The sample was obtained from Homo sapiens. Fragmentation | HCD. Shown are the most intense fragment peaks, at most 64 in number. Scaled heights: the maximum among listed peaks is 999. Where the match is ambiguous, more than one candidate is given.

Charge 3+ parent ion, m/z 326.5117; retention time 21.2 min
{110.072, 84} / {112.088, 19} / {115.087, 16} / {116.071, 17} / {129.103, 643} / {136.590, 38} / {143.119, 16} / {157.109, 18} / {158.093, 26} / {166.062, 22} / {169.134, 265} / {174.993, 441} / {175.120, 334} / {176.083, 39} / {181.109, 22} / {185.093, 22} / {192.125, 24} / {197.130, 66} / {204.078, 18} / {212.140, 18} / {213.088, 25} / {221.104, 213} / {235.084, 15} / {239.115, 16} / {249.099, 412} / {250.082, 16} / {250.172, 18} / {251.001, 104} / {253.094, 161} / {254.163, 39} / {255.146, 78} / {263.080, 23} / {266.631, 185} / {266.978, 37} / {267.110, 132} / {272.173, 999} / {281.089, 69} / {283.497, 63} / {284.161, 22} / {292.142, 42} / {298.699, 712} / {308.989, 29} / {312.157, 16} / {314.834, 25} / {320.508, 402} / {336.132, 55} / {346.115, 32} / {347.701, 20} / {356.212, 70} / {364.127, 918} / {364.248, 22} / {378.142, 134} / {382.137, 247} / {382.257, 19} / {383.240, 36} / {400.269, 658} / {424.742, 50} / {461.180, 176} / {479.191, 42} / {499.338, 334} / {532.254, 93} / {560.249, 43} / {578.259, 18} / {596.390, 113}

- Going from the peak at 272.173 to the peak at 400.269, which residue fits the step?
  It works out to 128.096, which fits lysine (K) (residue mass 128.095).

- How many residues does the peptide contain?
  The peptide is 8 residues long.

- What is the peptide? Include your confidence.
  {"EHDPVKPR": "secure"}

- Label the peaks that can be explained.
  [(110.072, "H immonium"), (112.088, "R-NH3 immonium"), (136.590, "y2++"), (157.109, "y1-H2O"), (158.093, "y1-NH3"), (169.134, "internal PV-CO"), (175.120, "y1"), (185.093, "internal DP-CO"), (192.125, "y3-NH3++"), (197.130, "internal PV"), (213.088, "internal DP"), (239.115, "a2"), (249.099, "b2-H2O"), (250.172, "y4++"), (253.094, "internal HD"), (254.163, "y2-H2O"), (255.146, "y2-NH3"), (267.110, "b2"), (272.173, "y2"), (283.497, "y7+++"), (298.699, "y5++"), (312.157, "internal DPV"), (320.508, "parent-H2O+++"), (347.701, "y6-NH3++"), (356.212, "y6++"), (364.127, "b3-H2O"), (382.137, "b3"), (382.257, "y3-H2O"), (383.240, "y3-NH3"), (400.269, "y3"), (424.742, "y7++"), (461.180, "b4-H2O"), (479.191, "b4"), (499.338, "y4"), (560.249, "b5-H2O"), (578.259, "b5"), (596.390, "y5")]